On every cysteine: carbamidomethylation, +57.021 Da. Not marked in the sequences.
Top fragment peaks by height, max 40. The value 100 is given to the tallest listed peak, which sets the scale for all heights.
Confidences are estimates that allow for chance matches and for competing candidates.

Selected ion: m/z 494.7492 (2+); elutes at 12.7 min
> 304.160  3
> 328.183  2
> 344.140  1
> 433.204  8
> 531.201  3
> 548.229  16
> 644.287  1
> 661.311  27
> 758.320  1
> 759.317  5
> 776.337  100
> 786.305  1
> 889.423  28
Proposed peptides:
  VLDIDEER - secure
Elemental formula: C41H69N11O17
Calculated mass: 987.4873 Da
Mass error: -3.5 ppm
Share of listed intensity explained: 99%
Neutral mass: 987.484 Da
Peptide ends: one end was not made by the enzyme
Assigned peaks: y6+ 776.337 | y7+ 889.423 | y5+ 661.311 | y4+ 548.229 | y3+ 433.204 | y6-NH3+ 759.317 | y2+ 304.160 | y4-NH3+ 531.201 | b3+ 328.183 | y6-H2O+ 758.320 | y5-NH3+ 644.287

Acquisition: Enzyme used for proteolysis: trypsin. Run on timsTOF Pro.